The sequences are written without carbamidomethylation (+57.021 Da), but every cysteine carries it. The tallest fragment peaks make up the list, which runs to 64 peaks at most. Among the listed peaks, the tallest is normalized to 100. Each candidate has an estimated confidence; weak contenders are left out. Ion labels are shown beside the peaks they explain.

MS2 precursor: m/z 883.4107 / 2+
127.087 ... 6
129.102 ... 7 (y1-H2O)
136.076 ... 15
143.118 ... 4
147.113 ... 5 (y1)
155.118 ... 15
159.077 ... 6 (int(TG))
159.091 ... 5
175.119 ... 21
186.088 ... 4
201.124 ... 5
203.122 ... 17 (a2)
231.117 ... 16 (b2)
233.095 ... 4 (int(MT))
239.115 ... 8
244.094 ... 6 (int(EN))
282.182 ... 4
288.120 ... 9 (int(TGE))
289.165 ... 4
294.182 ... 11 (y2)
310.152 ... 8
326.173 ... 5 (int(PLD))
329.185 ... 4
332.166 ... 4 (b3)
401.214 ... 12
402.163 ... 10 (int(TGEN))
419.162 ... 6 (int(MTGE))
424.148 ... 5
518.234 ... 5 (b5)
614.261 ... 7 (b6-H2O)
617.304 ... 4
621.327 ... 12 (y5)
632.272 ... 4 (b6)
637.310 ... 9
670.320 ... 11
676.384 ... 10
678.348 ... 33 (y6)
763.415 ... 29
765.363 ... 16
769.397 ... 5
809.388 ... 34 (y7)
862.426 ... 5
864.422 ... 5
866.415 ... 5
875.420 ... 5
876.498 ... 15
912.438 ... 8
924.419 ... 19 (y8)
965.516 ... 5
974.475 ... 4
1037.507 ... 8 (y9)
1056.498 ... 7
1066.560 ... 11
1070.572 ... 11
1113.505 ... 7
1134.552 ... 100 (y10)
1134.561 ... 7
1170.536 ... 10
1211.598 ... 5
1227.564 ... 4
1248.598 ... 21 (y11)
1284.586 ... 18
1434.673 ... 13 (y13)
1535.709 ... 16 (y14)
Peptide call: VMTGENPLDMGPTEFK
ID confidence: firm, 99%
Mods: none
Elemental formula: C76H120N18O26S2
Precursor error: +0.3 ppm
Intensity explained: 53%
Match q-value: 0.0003
Order not shown by the fragments: V1-M2, G4-E5, P12-E14

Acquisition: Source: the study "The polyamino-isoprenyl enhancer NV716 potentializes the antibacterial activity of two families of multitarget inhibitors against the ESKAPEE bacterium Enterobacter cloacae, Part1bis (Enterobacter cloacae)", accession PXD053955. organism=Enterobacter cloacae. Experimental condition: strain: ATCC 23355; material: cell lysate; extract: streptavidin enrichment of click-labelled proteins. The proteins underwent trypsin digestion. Measured on Q Exactive Plus. Where isotope peaks gave a fragment's charge, it was converted to its singly charged m/z.